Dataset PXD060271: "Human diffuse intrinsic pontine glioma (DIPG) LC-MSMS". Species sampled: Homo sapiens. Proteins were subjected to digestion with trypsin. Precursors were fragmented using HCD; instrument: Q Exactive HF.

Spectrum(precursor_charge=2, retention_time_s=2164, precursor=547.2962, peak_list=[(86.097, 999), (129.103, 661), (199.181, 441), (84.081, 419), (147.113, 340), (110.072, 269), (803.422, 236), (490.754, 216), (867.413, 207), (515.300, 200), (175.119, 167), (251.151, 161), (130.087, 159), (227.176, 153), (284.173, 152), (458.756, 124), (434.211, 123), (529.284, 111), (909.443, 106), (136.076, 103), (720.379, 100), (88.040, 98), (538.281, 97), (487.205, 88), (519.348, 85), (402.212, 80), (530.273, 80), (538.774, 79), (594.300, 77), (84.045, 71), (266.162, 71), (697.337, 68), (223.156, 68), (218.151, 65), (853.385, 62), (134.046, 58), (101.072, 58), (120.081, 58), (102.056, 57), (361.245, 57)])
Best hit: ILM[Oxidation]EH[Carbamidomethyl]IHK (0.50); alternatively ILM[Oxidation]E[Carbamidomethyl]HIHK (0.25)
Positional isomers that this scan does not fully resolve.
Peak identities (best match): [(147.11, "y(1)"), (284.17, "y(2)"), (720.38, "y(5)"), (867.41, "y(6)"), (434.21, "y(6)++"), (490.75, "y(7)++"), (227.18, "b(2)"), (697.34, "b(5)"), (129.10, "y(1)-H2O"), (130.09, "y(1)-NH3"), (266.16, "y(2)-H2O"), (803.42, "y(6)-CH4SO"), (402.21, "y(6)-CH4SO++"), (458.76, "y(7)-CH4SO++"), (199.18, "a(2)"), (515.30, "p-CH4SO++"), (223.16, "internal-IH-CO"), (251.15, "internal-IH"), (84.05, "E-H2O immonium"), (84.08, "K-NH3 immonium"), (86.10, "L/I immonium"), (102.06, "E immonium"), (110.07, "H immonium")]